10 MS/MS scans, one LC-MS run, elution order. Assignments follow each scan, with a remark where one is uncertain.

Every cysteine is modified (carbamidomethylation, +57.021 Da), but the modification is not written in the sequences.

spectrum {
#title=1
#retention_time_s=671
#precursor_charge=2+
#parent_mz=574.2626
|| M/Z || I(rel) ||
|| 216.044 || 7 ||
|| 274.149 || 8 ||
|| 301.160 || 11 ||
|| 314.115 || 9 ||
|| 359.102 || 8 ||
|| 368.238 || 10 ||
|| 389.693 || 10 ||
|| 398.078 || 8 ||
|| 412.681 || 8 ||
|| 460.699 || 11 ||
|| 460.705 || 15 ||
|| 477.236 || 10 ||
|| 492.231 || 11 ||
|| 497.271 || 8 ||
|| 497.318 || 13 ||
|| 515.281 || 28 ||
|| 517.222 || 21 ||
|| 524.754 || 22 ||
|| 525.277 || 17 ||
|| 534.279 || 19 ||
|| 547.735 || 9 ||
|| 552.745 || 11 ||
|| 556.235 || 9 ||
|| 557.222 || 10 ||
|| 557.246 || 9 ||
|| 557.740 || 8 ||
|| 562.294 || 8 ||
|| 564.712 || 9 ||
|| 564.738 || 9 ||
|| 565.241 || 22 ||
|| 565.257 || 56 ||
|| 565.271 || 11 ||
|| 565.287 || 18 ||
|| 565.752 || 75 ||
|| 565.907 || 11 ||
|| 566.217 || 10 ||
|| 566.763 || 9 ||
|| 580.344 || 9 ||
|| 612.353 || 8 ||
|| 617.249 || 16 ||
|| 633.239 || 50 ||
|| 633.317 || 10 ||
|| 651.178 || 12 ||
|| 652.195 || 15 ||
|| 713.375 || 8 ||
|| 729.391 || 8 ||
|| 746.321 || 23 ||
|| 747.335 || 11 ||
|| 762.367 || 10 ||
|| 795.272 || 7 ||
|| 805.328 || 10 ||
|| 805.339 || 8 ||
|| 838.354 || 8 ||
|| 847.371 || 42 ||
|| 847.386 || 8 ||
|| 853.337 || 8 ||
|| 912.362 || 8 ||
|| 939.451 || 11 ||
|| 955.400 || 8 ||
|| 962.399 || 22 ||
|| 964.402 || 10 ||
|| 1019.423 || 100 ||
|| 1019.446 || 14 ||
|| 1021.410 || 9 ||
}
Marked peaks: 633.239 (y4), 746.321 (y5 +I), 847.371 (y6 +T), 962.399 (y7 +D), 1019.423 (y8 +G), 515.281 (b5), 497.271 (b5-H2O), 955.400 (b8-H2O), 525.277 (p-H3PO4++), 565.257 (p-H2O++), 565.752 (p-NH3++), 216.044 (immonium Y(ph))
Peptide candidates:
1) KGDTIY[Phospho]NTR: 0.99
Intensity explained: 44%
Source protein: Elongation factor G, mitochondrial (GFM1, Q96RP9)
Order taken from the database: Y6-R9

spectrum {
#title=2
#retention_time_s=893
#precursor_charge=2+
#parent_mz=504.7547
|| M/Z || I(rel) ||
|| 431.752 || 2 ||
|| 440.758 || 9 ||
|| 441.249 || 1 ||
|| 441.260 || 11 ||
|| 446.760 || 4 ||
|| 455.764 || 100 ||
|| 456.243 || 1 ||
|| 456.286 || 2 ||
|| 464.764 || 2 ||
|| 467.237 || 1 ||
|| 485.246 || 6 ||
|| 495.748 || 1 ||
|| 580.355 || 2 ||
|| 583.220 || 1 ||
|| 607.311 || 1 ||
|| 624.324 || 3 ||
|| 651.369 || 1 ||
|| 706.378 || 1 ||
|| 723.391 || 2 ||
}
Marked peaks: 583.220 (y5), 580.355 (b6), 485.246 (y5-H3PO4), 467.237 (y8-H2O++), 455.764 (p-H3PO4++), 495.748 (p-H2O++)
Peptide candidates:
1) GLVRPGS[Phospho]SR: 0.45
2) GLVRPGSS[Phospho]R: 0.40
Source protein: YLP motif-containing protein 1 (YLPM1, P49750)

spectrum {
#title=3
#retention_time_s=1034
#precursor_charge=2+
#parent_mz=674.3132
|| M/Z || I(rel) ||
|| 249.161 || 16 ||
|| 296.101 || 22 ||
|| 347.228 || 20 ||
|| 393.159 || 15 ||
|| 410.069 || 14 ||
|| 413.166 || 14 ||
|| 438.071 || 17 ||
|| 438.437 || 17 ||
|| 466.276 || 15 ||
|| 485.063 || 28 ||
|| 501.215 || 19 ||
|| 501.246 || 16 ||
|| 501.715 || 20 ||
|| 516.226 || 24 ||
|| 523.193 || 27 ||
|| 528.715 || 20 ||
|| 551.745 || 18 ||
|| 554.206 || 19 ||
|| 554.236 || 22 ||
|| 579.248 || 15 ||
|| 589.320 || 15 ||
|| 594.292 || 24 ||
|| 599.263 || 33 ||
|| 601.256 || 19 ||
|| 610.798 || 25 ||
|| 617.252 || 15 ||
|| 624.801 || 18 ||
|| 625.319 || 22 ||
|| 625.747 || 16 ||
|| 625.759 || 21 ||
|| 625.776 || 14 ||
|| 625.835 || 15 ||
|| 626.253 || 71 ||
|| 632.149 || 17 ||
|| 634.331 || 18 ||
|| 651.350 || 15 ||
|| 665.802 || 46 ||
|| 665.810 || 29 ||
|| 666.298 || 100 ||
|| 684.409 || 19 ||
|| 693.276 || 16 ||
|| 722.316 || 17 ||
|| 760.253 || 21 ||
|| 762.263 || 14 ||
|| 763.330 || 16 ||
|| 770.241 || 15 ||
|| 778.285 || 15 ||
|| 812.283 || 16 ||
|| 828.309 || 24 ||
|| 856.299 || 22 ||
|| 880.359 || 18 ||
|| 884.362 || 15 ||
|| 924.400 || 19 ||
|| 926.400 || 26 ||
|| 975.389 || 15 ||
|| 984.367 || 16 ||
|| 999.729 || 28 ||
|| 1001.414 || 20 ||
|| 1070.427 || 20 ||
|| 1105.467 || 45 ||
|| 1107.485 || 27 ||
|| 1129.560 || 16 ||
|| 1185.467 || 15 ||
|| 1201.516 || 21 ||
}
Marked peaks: 347.228 (y3 +VTK), 1105.467 (y8), 760.253 (b5), 1201.516 (b9), 601.256 (b9++), 684.409 (y6-H2O), 856.299 (b6-NH3), 984.367 (b7-NH3), 625.319 (p-H3PO4++), 665.802 (p-NH3++)
Peptide candidates:
1) KNY[Phospho]CNIQVTK: 0.90
Intensity explained: 18%
Source protein: Coatomer subunit delta (ARCN1, P48444)
Order taken from the database: K1-N2, Y3-N5, I6-Q7, V8-T9

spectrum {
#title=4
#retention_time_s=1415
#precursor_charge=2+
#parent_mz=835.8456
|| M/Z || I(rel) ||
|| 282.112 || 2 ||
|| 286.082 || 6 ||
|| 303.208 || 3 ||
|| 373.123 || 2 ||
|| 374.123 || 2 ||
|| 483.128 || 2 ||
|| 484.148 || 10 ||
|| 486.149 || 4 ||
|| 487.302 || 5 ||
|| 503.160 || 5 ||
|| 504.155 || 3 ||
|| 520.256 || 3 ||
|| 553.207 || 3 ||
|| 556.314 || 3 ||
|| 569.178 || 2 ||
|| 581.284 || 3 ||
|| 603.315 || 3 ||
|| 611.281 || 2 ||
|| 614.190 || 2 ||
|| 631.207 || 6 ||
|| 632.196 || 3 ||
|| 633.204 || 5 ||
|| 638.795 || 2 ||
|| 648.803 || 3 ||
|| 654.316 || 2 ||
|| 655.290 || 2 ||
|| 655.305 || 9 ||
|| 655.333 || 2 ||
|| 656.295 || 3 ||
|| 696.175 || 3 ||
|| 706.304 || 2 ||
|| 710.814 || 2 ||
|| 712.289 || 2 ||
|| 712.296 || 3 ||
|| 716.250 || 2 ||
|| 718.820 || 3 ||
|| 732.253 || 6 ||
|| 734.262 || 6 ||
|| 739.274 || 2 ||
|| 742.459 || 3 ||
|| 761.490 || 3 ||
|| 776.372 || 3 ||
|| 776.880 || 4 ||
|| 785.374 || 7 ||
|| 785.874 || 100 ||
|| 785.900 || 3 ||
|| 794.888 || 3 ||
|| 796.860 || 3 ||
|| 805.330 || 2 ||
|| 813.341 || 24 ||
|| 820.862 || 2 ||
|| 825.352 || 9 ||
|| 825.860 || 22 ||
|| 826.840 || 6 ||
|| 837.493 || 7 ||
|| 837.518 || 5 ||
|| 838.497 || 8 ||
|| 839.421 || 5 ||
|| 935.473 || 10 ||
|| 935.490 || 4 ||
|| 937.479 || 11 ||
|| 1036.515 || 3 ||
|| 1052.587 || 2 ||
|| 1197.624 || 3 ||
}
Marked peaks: 553.207 (y4), 739.274 (y6 +AD), 569.178 (b4), 611.281 (y10-H2O++), 826.840 (p-H2O++)
Peptide candidates:
1) YS[Phospho]THLHLADDCMK: 0.50
2) Y[Phospho]STHLHLADDCMK: 0.20
3) YST[Phospho]HLHLADDCMK: 0.15
Source protein: Syntaxin-binding protein 2 (STXBP2, Q15833)

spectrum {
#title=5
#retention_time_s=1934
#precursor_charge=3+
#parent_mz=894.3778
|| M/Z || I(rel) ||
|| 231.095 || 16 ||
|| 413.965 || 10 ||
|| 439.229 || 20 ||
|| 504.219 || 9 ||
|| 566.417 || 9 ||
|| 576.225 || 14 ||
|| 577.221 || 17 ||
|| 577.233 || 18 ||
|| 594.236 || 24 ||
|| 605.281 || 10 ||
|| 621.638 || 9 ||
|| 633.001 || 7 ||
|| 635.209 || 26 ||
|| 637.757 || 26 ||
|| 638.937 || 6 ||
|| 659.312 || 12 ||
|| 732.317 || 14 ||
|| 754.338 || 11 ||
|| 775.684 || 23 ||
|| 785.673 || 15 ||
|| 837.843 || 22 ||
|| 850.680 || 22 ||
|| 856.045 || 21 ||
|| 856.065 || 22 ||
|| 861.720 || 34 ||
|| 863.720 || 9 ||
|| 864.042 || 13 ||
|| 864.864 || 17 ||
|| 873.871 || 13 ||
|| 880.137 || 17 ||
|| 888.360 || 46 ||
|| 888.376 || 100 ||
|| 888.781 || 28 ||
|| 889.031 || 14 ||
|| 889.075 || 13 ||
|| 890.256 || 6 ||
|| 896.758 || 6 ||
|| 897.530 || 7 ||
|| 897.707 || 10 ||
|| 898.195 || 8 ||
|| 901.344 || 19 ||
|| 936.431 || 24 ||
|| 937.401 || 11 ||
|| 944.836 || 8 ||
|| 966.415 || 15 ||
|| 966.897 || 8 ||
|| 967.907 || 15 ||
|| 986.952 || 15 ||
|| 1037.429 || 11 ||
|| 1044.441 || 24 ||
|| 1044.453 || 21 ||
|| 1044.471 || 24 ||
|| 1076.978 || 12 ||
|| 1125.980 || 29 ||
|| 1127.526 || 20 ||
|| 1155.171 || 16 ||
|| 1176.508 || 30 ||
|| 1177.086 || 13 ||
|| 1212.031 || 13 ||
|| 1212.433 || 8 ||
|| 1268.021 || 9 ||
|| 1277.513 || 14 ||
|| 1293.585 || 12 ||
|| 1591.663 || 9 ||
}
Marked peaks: 439.229 (y8++), 637.757 (y11++ +S[Phospho]DD), 837.843 (y14++ +ERD), 966.415 (y16++ +WA), 1044.441 (y18++ +GV), 1125.980 (y19++ +Y), 1176.508 (y20++ +T), 1212.031 (y21++ +A), 594.236 (b5), 1268.021 (b22++), 864.864 (y15-NH3++), 1076.978 (y19-H3PO4++), 1127.526 (y20-H3PO4++), 576.225 (b5-H2O), 732.317 (b7-H2O), 1591.663 (b14-H3PO4), 231.095 (a2), 861.720 (p-H3PO4+++), 888.376 (p-H2O+++)
Peptide candidates:
1) EEATYGVWAERDS[Phospho]DDERPSFGGK: 0.70
2) EEATYGVWAERDSDDERPS[Phospho]FGGK: 0.20
Source protein: Tuftelin-interacting protein 11 (TFIP11, Q9UBB9)

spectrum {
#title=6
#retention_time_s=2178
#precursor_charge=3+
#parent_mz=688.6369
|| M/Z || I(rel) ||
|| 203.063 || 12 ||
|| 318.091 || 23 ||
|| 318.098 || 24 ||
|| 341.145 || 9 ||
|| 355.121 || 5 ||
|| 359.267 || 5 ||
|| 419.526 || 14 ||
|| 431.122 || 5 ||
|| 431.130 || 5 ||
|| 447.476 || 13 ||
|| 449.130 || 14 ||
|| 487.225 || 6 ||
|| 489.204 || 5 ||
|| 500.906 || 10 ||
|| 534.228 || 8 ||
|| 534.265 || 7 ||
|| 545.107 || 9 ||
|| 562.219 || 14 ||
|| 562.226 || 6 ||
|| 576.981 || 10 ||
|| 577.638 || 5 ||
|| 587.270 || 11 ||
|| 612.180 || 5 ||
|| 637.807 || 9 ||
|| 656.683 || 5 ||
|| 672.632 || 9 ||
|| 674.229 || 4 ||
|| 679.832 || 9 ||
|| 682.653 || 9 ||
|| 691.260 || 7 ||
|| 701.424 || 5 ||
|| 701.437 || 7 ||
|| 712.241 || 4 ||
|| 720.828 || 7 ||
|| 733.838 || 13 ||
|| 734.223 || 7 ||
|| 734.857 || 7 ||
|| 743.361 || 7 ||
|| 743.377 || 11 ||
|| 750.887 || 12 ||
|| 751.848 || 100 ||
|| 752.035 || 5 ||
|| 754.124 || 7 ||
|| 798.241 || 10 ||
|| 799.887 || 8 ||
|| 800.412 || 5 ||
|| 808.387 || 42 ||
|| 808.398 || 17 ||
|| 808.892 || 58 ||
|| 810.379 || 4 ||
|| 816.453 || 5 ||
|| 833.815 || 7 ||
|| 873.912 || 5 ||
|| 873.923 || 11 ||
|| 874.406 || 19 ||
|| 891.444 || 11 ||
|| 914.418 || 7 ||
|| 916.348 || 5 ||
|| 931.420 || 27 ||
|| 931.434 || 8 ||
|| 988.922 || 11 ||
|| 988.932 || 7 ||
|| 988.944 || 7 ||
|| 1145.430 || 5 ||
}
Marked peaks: 359.267 (y3 +IVK), 701.437 (y6 +RGE), 816.453 (y7 +D), 587.270 (y9++ +Y[Phospho]N), 751.848 (y12++ +ETV), 808.387 (y13++ +I), 873.912 (y14++ +M), 931.420 (y15++ +D), 988.932 (y16++ +D), 203.063 (b2 +SD), 318.091 (b3 +D), 449.130 (b4 +M), 562.219 (b5 +I), 691.260 (b6 +E), 799.887 (y13-NH3++), 431.122 (b4-H2O), 489.204 (int DMIE), 808.892 (y13++ isotope)
Peptide candidates:
1) SDDMIETVY[Phospho]NDRGEIVK: 0.99
Intensity explained: 48%
Source protein: Rho guanine nucleotide exchange factor 10 (ARHGEF10, O15013)
Order taken from the database: T7-V8, Y9-N10, R12-E14, I15-K17

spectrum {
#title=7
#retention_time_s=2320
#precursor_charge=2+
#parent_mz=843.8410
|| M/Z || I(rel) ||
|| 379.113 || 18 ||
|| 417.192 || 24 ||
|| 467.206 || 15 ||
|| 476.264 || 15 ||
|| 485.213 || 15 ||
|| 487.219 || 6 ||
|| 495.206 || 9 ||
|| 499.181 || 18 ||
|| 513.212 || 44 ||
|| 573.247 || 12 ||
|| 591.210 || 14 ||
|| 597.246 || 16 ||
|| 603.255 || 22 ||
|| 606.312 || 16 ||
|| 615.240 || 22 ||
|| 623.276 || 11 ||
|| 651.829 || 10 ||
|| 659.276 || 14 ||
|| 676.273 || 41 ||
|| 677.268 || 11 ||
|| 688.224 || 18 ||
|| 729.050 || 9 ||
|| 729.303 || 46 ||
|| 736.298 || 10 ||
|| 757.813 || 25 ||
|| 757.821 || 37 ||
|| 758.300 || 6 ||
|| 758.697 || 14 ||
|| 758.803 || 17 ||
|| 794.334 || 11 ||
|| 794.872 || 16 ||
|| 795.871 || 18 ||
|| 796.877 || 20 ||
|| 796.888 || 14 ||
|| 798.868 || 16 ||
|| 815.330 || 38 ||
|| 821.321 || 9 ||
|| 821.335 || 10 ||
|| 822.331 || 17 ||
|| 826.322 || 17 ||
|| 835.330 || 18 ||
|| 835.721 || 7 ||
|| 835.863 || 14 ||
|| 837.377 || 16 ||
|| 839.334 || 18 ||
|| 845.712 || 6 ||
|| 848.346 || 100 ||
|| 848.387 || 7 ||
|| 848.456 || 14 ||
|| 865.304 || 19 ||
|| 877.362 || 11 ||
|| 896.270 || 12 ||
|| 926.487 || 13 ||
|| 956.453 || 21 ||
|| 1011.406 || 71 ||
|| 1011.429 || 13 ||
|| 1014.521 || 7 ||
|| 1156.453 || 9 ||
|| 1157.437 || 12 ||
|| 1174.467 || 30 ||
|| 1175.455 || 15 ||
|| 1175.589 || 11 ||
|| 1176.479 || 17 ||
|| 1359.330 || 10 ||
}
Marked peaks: 476.264 (y4), 848.346 (y6 +Y[Phospho]E), 1011.406 (y7 +Y), 1174.467 (y8 +Y), 729.303 (y10++ +PW), 757.813 (y11++ +G), 815.330 (y12++ +D), 513.212 (b5), 676.273 (b6 +Y), 839.334 (b7 +Y), 1156.453 (y8-H2O), 1157.437 (y8-NH3), 495.206 (b5-H2O), 821.321 (b7-H2O), 485.213 (a5), 835.330 (p-NH3++)
Peptide candidates:
1) GDGPWYYY[Phospho]ETIDK: 0.99
Intensity explained: 42%
Source protein: NADH dehydrogenase [ubiquinone] 1 beta subcomplex subunit 5, mitochondrial (NDUFB5, O43674)
Order taken from the database: P4-W5, Y8-E9, T10-K13

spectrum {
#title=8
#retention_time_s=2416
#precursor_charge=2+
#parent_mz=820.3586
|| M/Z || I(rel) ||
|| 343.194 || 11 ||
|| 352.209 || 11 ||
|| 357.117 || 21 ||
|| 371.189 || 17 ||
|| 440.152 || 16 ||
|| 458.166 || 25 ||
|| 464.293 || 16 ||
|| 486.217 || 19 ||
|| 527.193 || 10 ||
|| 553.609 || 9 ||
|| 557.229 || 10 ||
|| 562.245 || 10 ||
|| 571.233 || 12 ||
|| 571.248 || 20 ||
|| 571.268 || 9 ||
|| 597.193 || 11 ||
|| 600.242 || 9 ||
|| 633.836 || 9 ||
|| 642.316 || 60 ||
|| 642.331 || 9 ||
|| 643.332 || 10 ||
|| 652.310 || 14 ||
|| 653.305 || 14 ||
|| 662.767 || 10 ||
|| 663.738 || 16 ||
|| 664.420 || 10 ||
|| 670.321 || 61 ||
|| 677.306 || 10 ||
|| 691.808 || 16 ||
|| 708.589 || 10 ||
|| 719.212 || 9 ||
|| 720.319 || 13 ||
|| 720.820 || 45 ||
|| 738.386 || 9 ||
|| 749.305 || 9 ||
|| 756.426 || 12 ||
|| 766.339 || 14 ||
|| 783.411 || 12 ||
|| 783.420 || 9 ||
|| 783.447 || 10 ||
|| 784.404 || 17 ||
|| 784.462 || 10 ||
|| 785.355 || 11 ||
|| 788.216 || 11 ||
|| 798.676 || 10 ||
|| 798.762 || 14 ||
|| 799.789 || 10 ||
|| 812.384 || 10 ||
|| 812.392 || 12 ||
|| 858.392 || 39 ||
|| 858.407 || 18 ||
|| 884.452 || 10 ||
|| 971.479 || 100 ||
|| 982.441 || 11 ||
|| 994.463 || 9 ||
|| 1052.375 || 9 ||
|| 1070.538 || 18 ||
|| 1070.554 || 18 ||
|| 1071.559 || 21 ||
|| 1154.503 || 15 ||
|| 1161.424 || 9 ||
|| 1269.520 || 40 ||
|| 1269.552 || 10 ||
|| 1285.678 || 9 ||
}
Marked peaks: 464.293 (y4), 994.463 (y8), 1154.503 (y9 +C), 1269.520 (y10 +D), 691.808 (y11++ +L), 720.319 (y12++ +G), 371.189 (b4), 486.217 (b5 +D)
Peptide candidates:
1) AEGLDCSY[Phospho]TVLFGK: 0.75
2) AEGLDCS[Phospho]YTVLFGK: 0.10
3) AEGLDCSYT[Phospho]VLFGK: 0.05
Source protein: DNA oxidative demethylase ALKBH2 (ALKBH2, Q6NS38)

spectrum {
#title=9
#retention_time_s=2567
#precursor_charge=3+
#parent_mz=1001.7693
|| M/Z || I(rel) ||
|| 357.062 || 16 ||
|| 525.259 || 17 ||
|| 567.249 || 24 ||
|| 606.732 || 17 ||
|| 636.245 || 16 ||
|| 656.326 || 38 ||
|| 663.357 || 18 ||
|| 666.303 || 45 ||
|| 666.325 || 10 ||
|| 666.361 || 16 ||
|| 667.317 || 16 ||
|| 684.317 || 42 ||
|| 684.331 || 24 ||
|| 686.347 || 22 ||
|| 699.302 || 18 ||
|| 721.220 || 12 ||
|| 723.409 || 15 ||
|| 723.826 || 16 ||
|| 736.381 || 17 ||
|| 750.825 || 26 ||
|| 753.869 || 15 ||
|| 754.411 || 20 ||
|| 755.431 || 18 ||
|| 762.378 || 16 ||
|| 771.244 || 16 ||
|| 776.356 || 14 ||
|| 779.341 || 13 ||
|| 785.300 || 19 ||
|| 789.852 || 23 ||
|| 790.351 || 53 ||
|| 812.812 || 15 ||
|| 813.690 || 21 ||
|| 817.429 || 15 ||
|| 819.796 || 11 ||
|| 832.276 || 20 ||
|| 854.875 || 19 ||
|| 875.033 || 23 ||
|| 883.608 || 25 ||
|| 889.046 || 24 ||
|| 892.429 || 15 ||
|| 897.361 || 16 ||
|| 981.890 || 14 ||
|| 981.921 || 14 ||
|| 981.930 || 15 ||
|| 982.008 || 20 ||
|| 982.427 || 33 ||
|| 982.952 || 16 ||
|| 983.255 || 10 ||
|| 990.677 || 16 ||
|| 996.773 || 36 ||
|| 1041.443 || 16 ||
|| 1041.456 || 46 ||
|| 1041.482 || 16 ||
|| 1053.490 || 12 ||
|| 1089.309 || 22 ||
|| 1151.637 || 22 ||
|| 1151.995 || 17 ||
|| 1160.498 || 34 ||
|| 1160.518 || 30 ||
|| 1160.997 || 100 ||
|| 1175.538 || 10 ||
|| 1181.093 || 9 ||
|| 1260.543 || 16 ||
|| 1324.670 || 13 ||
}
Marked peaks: 779.341 (y6), 636.245 (y10++), 789.852 (y13++ +PPL), 981.930 (y17++), 1160.498 (y20++ +PEM), 1260.543 (y22++ +TV), 684.317 (b6), 1041.456 (b9 +PEM), 1151.995 (y20-NH3++), 567.249 (b5-H2O), 666.303 (b6-H2O), 656.326 (a6), 982.427 (y17++ isotope)
Peptide candidates:
1) EEPQTVPEMPGETPPLS[Phospho]PIDMESQER: 0.55

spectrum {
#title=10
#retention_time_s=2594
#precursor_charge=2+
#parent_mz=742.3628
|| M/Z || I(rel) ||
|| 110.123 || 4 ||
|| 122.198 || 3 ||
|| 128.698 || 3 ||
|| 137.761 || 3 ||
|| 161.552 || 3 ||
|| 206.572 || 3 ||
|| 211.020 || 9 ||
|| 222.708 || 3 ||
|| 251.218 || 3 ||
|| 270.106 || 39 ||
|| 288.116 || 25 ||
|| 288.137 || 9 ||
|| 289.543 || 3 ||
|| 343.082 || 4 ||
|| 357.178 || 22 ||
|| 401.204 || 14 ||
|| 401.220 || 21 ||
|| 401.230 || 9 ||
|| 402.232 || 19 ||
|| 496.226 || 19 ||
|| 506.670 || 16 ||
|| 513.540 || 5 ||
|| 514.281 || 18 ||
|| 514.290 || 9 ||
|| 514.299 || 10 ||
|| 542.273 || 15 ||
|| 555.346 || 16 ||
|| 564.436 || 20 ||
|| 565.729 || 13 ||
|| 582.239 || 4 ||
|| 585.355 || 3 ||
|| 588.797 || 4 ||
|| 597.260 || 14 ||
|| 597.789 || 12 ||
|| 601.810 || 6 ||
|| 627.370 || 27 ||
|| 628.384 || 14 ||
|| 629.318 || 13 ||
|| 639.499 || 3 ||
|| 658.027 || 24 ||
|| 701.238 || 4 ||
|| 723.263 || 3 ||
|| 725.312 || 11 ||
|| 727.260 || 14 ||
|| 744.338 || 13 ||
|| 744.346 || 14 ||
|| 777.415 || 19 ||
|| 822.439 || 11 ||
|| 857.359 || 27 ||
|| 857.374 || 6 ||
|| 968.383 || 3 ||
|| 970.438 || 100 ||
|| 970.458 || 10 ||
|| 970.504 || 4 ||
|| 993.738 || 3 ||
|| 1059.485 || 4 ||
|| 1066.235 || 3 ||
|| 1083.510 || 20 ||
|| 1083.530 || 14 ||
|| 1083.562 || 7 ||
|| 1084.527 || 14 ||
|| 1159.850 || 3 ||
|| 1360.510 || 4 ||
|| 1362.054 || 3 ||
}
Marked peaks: 857.359 (y6), 970.438 (y7 +L), 1083.530 (y8 +L), 542.273 (y8++), 288.116 (b3 +DTA), 401.204 (b4 +L), 514.290 (b5 +L), 627.370 (b6 +L), 725.312 (y5-NH3), 270.106 (b3-H2O), 1084.527 (y8 isotope)
Peptide candidates:
1) DTALLLDPNIY[Phospho]R: 0.90
Intensity explained: 38%
Source protein: Zinc finger protein AEBP2 (AEBP2, Q6ZN18)
Order taken from the database: D1-A3, D7-R12

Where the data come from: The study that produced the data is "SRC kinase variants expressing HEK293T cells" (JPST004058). organism=Homo sapiens. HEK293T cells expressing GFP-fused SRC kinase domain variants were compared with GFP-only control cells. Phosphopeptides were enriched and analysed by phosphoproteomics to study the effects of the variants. The sample: strain: HEK293T; material: cell lysate; extract: TiO2 phosphopeptide enrichment. Digestion protease: trypsin.